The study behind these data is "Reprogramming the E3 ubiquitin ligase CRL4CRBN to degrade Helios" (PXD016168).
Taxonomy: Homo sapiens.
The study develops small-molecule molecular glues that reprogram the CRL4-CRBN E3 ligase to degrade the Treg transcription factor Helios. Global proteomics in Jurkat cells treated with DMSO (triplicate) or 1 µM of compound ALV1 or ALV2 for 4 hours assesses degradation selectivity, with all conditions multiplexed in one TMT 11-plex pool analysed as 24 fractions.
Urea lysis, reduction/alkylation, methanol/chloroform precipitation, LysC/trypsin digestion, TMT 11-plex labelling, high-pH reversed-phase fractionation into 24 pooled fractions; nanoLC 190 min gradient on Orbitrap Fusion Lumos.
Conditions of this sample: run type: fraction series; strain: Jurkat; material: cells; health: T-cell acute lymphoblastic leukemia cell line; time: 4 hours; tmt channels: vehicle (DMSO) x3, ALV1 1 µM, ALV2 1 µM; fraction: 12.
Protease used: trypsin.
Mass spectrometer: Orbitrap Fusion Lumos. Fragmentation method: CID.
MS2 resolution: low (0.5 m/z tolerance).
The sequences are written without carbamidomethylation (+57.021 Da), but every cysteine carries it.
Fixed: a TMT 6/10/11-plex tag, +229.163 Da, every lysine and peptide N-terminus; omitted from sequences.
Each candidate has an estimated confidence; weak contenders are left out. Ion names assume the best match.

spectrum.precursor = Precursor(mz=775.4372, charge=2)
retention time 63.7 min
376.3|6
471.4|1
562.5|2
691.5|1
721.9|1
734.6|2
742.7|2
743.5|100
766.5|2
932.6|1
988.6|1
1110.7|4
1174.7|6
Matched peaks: 376.3 (y1 +K), 562.5 (y3 +AD), 691.5 (y4 +E), 932.6 (y6 +LQ), 471.4 (b3 +AGL), 988.6 (b7), 766.5 (prec-18^2)
First choice: AGLM[Oxidation]LQEADK
How sure: 90%
Chemical formula: C61[13C]8H118N14[15N]2O21S | Calculated mass: 1548.8587 Da | Backbone bonds with an ion: 5 of 9 | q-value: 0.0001 | Protein match: Plastin-1 (PLS1, Q14651) | Residues: 335-344 | Taxon: Homo sapiens | Measured neutral mass: 1548.860 Da